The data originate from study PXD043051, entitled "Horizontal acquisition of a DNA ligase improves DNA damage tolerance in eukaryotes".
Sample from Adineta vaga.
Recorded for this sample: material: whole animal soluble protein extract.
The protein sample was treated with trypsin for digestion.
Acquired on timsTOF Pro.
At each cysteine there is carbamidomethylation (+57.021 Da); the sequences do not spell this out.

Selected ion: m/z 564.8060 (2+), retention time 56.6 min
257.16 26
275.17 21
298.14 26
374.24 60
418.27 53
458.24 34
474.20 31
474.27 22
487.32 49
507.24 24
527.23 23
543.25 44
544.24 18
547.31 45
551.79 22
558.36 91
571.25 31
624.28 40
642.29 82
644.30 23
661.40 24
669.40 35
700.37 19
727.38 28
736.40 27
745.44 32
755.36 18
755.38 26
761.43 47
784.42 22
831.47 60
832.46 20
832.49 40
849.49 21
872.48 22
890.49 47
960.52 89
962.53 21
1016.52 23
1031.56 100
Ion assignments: y2 275.17, y3 374.24, y4 487.32, y5 558.36, y7 831.47, y8 960.52, y9 1031.56, b3 298.14, b5 571.25, b6 642.29, b7 755.36, y2-H2O 257.16, b6-H2O 624.28, a5 543.25, a7 727.38, internal SWAL 458.24, internal AESW 474.20
Suggested sequence: PAESWALVQK
Certainty: very high, 99%
Close rivals: none in contention
PTMs: none
Elemental formula: C52H81N13O15
Theoretical neutral mass: 1127.5975 Da
Mass error: -0.1 ppm
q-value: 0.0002
Observed mass: 1127.597 Da
Residues the ladder does not order: S4-W5, Q9-K10